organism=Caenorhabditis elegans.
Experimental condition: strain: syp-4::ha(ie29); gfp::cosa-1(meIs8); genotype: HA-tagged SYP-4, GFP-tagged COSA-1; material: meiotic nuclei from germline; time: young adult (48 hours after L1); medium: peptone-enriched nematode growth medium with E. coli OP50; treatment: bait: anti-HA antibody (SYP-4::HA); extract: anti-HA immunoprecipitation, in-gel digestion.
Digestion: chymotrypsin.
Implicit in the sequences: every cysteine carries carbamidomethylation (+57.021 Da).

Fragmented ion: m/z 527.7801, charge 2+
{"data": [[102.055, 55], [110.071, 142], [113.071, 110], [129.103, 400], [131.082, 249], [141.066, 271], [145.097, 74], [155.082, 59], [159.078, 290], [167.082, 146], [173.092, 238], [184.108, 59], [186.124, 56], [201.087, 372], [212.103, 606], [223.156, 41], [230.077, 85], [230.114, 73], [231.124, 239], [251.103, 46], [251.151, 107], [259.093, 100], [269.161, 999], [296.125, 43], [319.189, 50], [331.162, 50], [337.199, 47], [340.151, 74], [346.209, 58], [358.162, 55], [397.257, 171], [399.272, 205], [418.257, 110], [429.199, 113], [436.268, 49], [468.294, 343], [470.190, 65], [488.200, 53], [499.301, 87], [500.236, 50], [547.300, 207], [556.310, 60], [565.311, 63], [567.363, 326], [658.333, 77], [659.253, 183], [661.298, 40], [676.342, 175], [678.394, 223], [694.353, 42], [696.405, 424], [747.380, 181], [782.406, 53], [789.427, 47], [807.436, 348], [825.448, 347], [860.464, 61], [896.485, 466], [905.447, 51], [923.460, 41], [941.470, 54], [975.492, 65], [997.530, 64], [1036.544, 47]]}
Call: GTAEEVAKHL 99%
Modifications: none
Molecular formula: C45H75N13O16
Bond coverage: 9 of 9
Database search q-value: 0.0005
Protein match: J domain-containing protein (dnj-7, P91189)
Protein positions: 21-30
Protein's organism: Caenorhabditis elegans
Observed mass: 1053.546 Da
Termini: one end was not made by the enzyme
Interpreted peaks:
ion	m/z
imm(E)	102.055
imm(H)	110.071
a2+	131.082
b2-H2O+	141.066
int TA-CO	145.097
int TA-H2O	155.082
b2+	159.078
int TA	173.092
int AE	201.087
b3-H2O+	212.103
b3+	230.114
y2-H2O+	251.151
int EE	259.093
y2+	269.161
int AKH	337.199
int EEV-H2O	340.151
int EEV	358.162
y3+	397.257
int AEEV	429.199
int VAKH	436.268
y4+	468.294
b5-H2O+	470.190
b5+	488.200
y5+	567.363
y6-H2O+	678.394
y6+	696.405
y7-H2O+	807.436
y7+	825.448
y8+	896.485
b9-H2O+	905.447
b9+	923.460
y9+	997.530